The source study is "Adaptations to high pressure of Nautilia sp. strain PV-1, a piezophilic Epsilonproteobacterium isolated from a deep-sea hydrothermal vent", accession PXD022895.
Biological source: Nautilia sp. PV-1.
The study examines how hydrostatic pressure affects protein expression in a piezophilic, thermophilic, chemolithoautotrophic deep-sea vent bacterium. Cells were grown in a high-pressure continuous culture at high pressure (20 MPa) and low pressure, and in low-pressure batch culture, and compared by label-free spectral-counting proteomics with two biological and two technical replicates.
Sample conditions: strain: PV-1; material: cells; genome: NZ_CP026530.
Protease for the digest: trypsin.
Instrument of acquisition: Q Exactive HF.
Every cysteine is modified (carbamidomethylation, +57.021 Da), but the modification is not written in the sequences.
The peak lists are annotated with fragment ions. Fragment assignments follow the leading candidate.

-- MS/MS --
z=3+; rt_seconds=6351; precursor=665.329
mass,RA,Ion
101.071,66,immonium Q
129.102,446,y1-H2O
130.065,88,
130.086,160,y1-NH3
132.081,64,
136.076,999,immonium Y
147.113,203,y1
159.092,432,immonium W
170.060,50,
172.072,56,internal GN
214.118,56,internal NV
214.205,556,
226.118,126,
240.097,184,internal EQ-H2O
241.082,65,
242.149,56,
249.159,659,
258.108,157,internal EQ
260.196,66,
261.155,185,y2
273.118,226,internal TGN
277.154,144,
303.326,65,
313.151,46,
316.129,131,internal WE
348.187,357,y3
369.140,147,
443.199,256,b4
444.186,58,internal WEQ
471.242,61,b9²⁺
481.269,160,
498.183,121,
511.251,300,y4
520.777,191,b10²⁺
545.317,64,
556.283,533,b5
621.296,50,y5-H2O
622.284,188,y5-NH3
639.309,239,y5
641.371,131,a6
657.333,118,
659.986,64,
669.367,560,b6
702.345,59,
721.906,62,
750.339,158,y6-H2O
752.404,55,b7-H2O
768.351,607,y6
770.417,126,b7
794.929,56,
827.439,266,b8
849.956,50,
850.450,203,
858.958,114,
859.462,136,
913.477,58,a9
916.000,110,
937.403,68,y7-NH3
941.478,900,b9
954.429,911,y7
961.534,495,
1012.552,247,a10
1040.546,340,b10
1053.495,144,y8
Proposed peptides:
#1 GRNDLITGNVWEQYSNK | 99%
Modified residues: none; Elemental formula: C86H132N26O29; Explained intensity: 72%; Bond coverage: 13 of 16; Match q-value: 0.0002; Protein match: Nitrogen fixation protein NifU (NAMH_0813, B9L9A8); Position in protein: 2-18